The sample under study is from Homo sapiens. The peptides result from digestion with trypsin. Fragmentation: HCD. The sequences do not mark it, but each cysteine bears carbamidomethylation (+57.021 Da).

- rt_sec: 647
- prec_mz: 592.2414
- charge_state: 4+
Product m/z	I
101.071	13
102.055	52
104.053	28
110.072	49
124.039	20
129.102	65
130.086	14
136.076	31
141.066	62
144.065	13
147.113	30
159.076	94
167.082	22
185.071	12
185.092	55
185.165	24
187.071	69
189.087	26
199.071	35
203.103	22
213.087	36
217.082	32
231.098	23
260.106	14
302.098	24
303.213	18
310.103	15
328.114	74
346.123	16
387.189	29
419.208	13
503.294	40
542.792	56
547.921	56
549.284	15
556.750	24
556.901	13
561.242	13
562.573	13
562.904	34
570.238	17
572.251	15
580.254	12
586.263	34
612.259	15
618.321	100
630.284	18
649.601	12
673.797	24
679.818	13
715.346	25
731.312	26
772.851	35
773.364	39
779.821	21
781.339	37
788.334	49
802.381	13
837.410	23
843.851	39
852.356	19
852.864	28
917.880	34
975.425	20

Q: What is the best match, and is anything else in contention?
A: GEDTEMQNDSFHSDSHMDRK (firm, 99%)

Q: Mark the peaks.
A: 159.076 -> a2, 328.114 -> int EDT-H2O, 187.071 -> b2, 129.102 -> y1-H2O, 102.055 -> E immonium, 110.072 -> H immonium, 788.334 -> y13++, 843.851 -> y14-NH3++, 773.364 -> y6, 917.880 -> y15++, 147.113 -> y1, 387.189 -> y6++, 852.864 -> y14++ 13C, 104.053 -> M immonium, 731.312 -> y12++, 302.098 -> b3, 556.750 -> y9++, 673.797 -> y11++, 779.821 -> y13-NH3++, 975.425 -> y8, 852.356 -> y14++, 303.213 -> y2, 630.284 -> y10++, 346.123 -> int EDT, 549.284 -> y4, 612.259 -> y15+++, 130.086 -> y1-NH3, 101.071 -> Q immonium

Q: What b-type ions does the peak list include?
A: b2 and b3.

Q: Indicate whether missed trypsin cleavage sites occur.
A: 1 missed: after R19.

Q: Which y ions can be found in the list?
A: y1, y2, y4, y6, y8, y9, y10, y11, y12, y13, y14 and y15.

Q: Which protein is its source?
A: Protein IWS1 homolog (IWS1, Q96ST2), residues 339 to 358.